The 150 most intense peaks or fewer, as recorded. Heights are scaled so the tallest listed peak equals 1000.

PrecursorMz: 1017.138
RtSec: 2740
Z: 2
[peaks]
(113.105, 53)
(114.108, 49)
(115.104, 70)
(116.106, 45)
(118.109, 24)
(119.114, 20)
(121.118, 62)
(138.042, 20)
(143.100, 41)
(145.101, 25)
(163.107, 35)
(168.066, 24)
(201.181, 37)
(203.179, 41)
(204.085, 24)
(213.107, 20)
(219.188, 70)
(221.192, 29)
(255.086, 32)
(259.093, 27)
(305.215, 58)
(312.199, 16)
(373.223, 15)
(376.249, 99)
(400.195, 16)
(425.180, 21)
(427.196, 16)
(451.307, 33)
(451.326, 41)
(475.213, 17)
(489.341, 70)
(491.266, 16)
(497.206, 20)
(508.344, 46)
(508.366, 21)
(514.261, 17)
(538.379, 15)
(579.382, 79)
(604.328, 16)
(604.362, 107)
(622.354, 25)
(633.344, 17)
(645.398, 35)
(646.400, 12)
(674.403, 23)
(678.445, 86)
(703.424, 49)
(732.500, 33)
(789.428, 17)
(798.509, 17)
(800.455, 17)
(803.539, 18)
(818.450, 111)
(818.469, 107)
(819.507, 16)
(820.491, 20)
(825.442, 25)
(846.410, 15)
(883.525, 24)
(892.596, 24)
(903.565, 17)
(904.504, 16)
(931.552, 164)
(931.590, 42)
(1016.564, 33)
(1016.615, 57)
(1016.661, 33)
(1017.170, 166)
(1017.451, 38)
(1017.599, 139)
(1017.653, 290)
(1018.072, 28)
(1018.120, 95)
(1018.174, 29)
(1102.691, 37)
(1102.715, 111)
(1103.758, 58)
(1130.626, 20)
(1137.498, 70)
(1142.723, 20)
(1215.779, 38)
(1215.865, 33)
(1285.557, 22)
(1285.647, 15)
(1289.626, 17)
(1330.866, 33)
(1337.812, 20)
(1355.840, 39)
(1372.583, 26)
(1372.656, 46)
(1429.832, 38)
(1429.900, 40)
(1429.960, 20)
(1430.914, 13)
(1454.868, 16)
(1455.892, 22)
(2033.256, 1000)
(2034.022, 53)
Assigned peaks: 451.326 is y1 +K[iTRAQ8plex]; 508.344 is y2 +G; 579.382 is y3 +A; 678.445 is y4 +V; 892.596 is y6 +TL; 1102.715 is y8 +PI; 1215.779 is y9 +I; 1429.900 is y11 +VD; 376.249 is b1 +[iTRAQ8plex]-A; 489.341 is b2 +L; 604.362 is b3 +D; 703.424 is b4 +V; 818.450 is b5 +D; 931.552 is b6 +I; 1454.868 is b11; 820.491 is y13-H2O^2; 800.455 is b5-H2O; 1337.812 is b10-H2O; 2033.256 is prec; 305.215 is intact tag; 113.105 is tag reporter; 114.108 is tag reporter; 115.104 is tag reporter; 116.106 is tag reporter; 118.109 is tag reporter; 119.114 is tag reporter; 121.118 is tag reporter; 1430.914 is y11 iso1
Putative peptide: [iTRAQ8plex]-ALDVDIPITLVAGK[iTRAQ8plex]
Est. probability: 0.99
Mods: an iTRAQ 8-plex tag on the N-terminus and an iTRAQ 8-plex tag on K14
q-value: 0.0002
Protein match: Beta-galactosidase (Ahy_B08g094098, A0A444Y7Y6)
Position in protein: 523-536

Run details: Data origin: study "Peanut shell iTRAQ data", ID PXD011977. The biological material was derived from Arachis hypogaea. Recorded for this sample: run type: fraction series; material: shell; extract: high-pH reversed-phase peptide fraction; itraq channels: mixed treatment conditions. Protease used: trypsin. Analysis was carried out on TripleTOF 5600.